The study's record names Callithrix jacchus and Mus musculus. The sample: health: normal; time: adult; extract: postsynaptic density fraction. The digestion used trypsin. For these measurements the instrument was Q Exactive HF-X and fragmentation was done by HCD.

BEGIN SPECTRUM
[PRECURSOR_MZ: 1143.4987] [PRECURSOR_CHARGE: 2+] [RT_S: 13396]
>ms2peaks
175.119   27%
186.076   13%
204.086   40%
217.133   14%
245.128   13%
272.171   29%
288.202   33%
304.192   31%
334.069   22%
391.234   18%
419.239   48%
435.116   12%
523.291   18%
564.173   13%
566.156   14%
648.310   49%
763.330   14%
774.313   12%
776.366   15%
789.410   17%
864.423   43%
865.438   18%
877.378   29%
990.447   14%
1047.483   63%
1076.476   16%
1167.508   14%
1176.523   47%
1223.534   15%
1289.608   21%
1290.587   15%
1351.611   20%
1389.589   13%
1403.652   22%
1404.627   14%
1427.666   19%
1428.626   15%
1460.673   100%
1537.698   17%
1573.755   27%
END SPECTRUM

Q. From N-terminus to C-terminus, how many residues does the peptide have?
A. The peptide has 21 residues.

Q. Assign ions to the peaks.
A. y1 +R 175.12, y2 +P 272.17, y3 +F 419.24, y6 +GGD 648.31, y7 +D 763.33, y8 +N 877.38, y10 +GL 1047.48, y11 +E 1176.52, y12 +L 1289.61, y13 +N 1403.65, y14 +G 1460.67, y15 +I 1573.76, b5 566.16, internal FP-CO 217.13, internal FP 245.13, internal C[Carboxymethyl]GD 334.07, internal TC[Carboxymethyl]GD 435.12

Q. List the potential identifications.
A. MTC[Carboxymethyl]GDFIGNLEGLNDGGDFPR
Conf.: high, 99%
Other possibilities: n/a

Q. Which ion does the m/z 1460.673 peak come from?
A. The ion observed at m/z 1460.673 is y14. It represents the last 14 residues (GNLEGLNDGGDFPR), charge 1+.

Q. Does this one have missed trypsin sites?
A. Missed cleavages: none.